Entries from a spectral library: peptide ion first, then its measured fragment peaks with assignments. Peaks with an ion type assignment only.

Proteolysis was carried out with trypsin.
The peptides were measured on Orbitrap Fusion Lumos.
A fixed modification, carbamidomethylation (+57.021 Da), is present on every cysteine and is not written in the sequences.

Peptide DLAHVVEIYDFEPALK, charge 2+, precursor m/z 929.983
110.0711 53 immonium H
120.0807 10 immonium F
129.1020 8 y1-H2O
130.0859 6 y1-NH3
136.0753 5 immonium Y
141.1020 5 int(PA-CO)
147.1127 12 y1
169.0969 18 int(PA)
181.1086 6 int(AH-CO)
201.1231 8 a2
209.1035 10 int(AH)
209.1390 11 int(HV-CO)
229.1182 9 b2
237.1340 12 int(HV)
260.1964 21 y2
277.1177 5 int(FE)
279.0972 5 int(YD)
282.1804 15 int(PAL)
308.1710 8 int(AHV)
322.1872 4 int(LAH)
328.1871 4 int(VVE)
331.2327 5 y3
336.2025 3 int(HVV)
409.2183 29 a4
410.2768 4 y4-H2O
428.2859 100 y4
437.2130 79 b4
465.2439 4 int(HVVE)
508.2869 16 a5
536.2818 51 b5
539.3195 7 y5-H2O
555.2060 5 int(YDFE)
557.3294 7 y5
635.3502 21 b6
704.3968 13 y6
764.3927 32 b7
819.4231 7 y7
877.4781 22 b8
982.4854 15 y8
1040.5426 4 b9
1095.5695 10 y9
1155.5623 18 b10
1224.6115 18 y10
1302.6393 3 b11
1323.6794 34 y11
1422.7501 17 y12
1431.6726 11 b12
1559.8030 7 y13
1858.9604 10 parent
Reliability: 99%

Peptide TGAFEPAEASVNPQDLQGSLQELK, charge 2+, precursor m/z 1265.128
120.0807 21 immonium F
141.1022 6 int(PA-CO)
147.1126 5 y1
159.0762 14 b2
169.0971 14 int(PA)
201.0868 7 int(AE)
230.1132 32 b3
260.1963 8 y2
272.1229 7 int(AEA)
277.1173 20 int(FE)
298.1391 31 int(EPA)
341.1441 18 int(PQD)
349.1873 11 a4
359.1553 7 int(AEAS)
369.1771 41 int(PAEA)
377.1818 9 b4
389.2393 7 y3
456.2108 13 int(PAEAS)
478.2279 9 a5
488.2142 10 b5-H2O
500.2738 6 y4-NH3
506.2234 15 b5
517.2967 11 y4
582.2885 11 int(PQDLQ)
630.3817 13 y5
656.3042 6 b7-H2O
674.3149 8 b7
717.4163 11 y6
774.4374 43 y7
785.3526 5 b8-H2O
803.3619 9 b8
874.3953 7 b9
885.4677 15 y8-NH3
902.4940 14 y8
1015.5783 32 y9
1130.6008 21 y10
1258.6595 5 y11
1337.7013 10 y12-H2O
1355.7148 100 y12
1452.7318 10 y13-NH3
1469.7563 38 y13
1568.8240 7 y14
1655.8500 5 y15
Reliability: 99%

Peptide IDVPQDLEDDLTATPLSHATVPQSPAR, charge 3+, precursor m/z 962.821
110.0705 7 immonium H
175.1187 4 y1
198.1229 8 int(PQ-CO)
201.1232 11 a2
225.0976 5 int(SH)
226.1184 22 int(PQ)
229.1180 25 b2
244.0938 4 int(QD)
298.1762 4 int(PLS)
326.1815 3 y3-NH3
341.1445 39 int(PQD)
343.2103 4 y3
426.2351 6 int(TVPQ)
430.2403 5 y4
454.2291 10 int(PQDL)
532.2896 5 y10++
575.7993 4 y11++
583.2715 8 int(PQDLE)
638.3253 6 y6-NH3
655.3515 85 y6
671.8644 5 y13-H2O++
698.2987 6 int(PQDLED)
754.4149 10 y7
855.4684 38 y8
926.5063 36 y9
931.4819 4 y18++
1063.5640 24 y10
1110.0741 7 y21++
1150.5956 19 y11
1158.5835 3 y22-H2O++
1167.5881 7 y22++
1343.7251 4 y13-NH3
1360.7294 100 y13
1461.7867 11 y14
1532.7992 5 y15
1977.0022 16 y19
2106.0376 17 y20
2334.1406 10 y22
2559.2561 16 y24
Reliability: 99%

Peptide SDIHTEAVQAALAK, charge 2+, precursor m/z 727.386
101.0709 7 immonium Q
110.0711 75 immonium H
129.1021 26 y1-H2O
130.0860 18 y1-NH3
147.1126 36 y1
200.1390 10 y2-H2O
203.0657 6 b2
218.1496 53 y2
223.1545 7 int(IH-CO)
239.1135 13 int(HT)
251.1494 28 int(IH)
331.2337 27 y3
370.2065 5 int(AVQA)
402.2704 19 y4
425.2140 29 a4
453.2083 39 b4
473.3079 17 y5
536.2447 10 b5-H2O
554.2538 22 b5
601.3675 14 y6
626.3596 10 y12++
665.2886 12 b6-H2O
683.2941 17 b6
700.4304 13 y7
736.3251 7 b7-H2O
754.3324 40 b7
771.4742 25 y8
835.3962 8 b8-H2O
853.4046 49 b8
900.5110 45 y9
963.4462 15 b9-H2O
981.4622 66 b9
983.5499 7 y10-H2O
1001.5596 100 y10
1034.4836 15 b10-H2O
1052.4996 74 b10
1105.5233 19 b11-H2O
1120.6086 62 y11-H2O
1123.5371 52 b11
1138.6182 82 y11
1233.6956 27 y12-H2O
1453.7656 53 parent
Reliability: 99%